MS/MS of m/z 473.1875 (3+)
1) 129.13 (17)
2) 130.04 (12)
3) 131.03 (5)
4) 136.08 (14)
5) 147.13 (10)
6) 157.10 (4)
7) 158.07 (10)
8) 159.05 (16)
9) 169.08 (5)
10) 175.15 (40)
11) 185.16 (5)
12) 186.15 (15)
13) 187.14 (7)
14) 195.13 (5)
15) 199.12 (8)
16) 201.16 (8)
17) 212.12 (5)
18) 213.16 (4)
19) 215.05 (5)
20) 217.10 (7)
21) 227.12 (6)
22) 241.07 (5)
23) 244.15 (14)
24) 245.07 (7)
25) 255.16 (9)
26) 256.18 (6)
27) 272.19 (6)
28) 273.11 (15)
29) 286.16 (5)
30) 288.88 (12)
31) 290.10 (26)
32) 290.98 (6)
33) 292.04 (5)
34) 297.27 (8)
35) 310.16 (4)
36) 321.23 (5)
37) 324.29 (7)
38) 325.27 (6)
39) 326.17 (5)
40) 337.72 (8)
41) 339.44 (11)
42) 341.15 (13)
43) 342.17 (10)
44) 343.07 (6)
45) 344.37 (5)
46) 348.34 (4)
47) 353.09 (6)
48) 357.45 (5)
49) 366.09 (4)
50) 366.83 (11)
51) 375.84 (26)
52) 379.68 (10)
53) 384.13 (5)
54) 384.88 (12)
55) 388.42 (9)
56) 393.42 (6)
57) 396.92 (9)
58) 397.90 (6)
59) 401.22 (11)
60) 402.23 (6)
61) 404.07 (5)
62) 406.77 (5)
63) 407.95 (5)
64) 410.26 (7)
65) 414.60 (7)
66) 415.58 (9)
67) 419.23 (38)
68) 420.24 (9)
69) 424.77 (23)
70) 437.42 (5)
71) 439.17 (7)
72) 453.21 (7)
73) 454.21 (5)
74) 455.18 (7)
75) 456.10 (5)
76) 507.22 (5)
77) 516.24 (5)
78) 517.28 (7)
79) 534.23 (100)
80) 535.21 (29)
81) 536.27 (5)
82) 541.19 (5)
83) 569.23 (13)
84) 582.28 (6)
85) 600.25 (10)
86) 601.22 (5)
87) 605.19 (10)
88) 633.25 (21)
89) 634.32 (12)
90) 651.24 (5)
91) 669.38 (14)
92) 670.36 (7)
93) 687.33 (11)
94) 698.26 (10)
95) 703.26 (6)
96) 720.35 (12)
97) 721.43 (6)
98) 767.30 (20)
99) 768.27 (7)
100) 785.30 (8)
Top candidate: KGS(ph)SEESVDEDR, 65%; else KGSS(ph)EESVDEDR, 35%
From protein: Ankyrin-2 (Ank2, Q8C8R3)
Peak assignments, taking the likeliest candidate:
158.07	y1-NH3 or a2
175.15	y1
186.15	b2
255.16	b3-H3PO4
272.19	y2-H2O
273.11	y2-NH3
290.10	y2
344.37	b7-H3PO4(2+)
353.09	b3
401.22	y3-H2O
419.23	y3
420.24	y3 M+1
534.23	y4
535.21	y4 M+1
569.23	b5
600.25	b6-H3PO4
601.22	b6-H3PO4 M+1
633.25	y5
634.32	y5 M+1
687.33	b7-H3PO4
698.26	b6
720.35	y6
721.43	y6 M+1
767.30	b7-H2O
785.30	b7

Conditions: Species of origin: Mus musculus. Run on Orbitrap Fusion Lumos. Fragment m/z values are accurate only to about 0.5.